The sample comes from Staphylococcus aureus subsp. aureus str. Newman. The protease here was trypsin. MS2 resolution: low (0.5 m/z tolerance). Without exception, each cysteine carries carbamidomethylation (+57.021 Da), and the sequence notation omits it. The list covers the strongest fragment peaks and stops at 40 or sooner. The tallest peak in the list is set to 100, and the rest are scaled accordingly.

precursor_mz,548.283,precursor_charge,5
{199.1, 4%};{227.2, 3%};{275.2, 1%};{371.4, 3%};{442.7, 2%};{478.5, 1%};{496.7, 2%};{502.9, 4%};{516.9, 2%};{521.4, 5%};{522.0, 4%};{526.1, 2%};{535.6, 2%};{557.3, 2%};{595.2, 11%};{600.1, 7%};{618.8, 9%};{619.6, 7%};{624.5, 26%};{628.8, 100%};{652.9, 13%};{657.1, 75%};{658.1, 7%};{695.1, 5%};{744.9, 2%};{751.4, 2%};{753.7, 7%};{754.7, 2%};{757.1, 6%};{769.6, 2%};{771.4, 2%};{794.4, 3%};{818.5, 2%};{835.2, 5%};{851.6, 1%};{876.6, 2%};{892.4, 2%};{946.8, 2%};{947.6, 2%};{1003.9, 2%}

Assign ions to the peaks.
{"a2": 199.1, "b2": 227.2, "b8++": 442.7, "y12+++": 502.9, "y14+++": 595.2, "y15+++": 618.8, "y16+++": 657.1, "y12++": 753.7, "y13++": 835.2}

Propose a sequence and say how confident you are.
{"LLDKGEIDANYFQHTPYLNTEKK": "99%"}